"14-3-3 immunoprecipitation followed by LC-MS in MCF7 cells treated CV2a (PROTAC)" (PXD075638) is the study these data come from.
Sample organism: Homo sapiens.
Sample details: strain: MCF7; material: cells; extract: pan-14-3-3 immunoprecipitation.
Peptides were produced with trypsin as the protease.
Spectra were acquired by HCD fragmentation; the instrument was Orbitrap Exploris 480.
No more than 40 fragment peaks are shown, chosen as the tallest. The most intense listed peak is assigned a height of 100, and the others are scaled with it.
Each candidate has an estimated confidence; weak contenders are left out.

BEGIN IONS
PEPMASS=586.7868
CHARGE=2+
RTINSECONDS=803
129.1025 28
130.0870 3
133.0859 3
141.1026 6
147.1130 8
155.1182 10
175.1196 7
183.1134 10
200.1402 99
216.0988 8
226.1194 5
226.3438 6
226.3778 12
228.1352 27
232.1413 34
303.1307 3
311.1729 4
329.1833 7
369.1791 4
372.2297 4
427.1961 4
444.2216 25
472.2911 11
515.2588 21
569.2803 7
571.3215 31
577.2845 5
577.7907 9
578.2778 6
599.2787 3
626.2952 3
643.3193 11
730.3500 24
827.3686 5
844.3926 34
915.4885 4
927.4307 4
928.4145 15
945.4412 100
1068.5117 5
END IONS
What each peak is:
  175.12 y1 +R
  232.14 y2 +G
  444.22 y4 +PD
  515.26 y5 +A
  643.32 y6 +Q
  730.35 y7 +S
  844.39 y8 +N
  945.44 y9 +T
  228.14 b2 +NI
  329.18 b3 +T
  427.20 y4-NH3
  626.30 y6-NH3
  827.37 y8-NH3
  927.43 y9-H2O
  928.41 y9-NH3
  311.17 b3-H2O
  200.14 a2
  578.28 prec-NH3^2
  216.10 TN internal
  303.13 TNS internal
Top candidate: NITNSQAPDGR, probability 99%
Mods: none | Elemental formula: C46H77N17O19 | Calculated monoisotopic mass: 1171.5582 Da | Precursor error: +0.8 ppm | Share of listed intensity explained: 71% | Bond coverage: 8 of 10 | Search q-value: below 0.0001 | Precursor neutral mass: 1171.559 Da